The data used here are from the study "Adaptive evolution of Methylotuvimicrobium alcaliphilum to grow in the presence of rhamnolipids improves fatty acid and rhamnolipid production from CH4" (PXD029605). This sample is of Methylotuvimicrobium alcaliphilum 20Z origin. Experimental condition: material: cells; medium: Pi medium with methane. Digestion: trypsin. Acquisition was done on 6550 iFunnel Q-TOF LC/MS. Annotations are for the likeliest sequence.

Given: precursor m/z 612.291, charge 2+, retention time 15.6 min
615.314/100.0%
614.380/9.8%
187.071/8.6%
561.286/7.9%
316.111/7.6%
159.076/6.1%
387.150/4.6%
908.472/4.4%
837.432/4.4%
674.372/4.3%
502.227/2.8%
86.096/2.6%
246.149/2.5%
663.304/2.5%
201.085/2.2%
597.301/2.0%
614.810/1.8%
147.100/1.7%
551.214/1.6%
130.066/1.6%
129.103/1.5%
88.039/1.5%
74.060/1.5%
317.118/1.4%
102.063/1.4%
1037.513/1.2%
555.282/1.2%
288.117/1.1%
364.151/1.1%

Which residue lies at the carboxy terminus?
Lysine (K)

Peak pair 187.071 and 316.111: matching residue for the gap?
Between the peaks lies a gap of 129.040, matching glutamate (E), for which the residue mass is 129.043.

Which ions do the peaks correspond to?
y5	561.286
y6 +L	674.372
y7 +Y	837.432
y8 +A	908.472
y9 +E	1037.513
b2 +DA	187.071
b3 +E	316.111
b4 +A	387.150
b6 +YL	663.304
y1-H2O	129.103
a1	88.039
a2	159.076
a3	288.117
EAY internal	364.151
imm. L/I	86.096

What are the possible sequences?
  DAEAYLGEEVK (0.99)